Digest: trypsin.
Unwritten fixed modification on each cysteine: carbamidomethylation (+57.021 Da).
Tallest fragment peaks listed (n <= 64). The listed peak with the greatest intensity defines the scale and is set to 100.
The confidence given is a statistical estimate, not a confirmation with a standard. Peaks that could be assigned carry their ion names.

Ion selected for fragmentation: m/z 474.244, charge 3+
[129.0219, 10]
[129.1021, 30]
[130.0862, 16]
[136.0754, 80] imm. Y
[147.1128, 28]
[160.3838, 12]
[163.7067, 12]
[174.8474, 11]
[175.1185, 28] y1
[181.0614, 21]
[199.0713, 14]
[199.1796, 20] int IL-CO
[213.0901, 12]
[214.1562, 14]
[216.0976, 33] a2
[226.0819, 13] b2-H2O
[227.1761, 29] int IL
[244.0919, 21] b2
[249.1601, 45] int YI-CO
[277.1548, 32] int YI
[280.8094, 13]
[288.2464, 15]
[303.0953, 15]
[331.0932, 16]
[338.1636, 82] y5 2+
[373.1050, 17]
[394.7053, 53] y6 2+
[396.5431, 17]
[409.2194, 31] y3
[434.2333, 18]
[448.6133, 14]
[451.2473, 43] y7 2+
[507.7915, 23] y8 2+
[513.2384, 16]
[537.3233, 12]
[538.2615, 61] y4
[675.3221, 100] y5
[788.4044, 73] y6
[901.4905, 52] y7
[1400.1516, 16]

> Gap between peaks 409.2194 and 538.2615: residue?
The separation is 129.0421, consistent with glutamate (E) at residue mass 129.0426.

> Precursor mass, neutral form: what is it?
1419.710 Da = 3 × (m/z − 1.00728).

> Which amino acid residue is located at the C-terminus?
Arginine, symbol R.

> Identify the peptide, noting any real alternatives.
NEYILLHEFSR
Confidence: 0.99
Competing matches: none

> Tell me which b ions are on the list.
b2.

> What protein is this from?
DNA polymerase alpha catalytic subunit A (POL1, P13382), residues 797 to 807.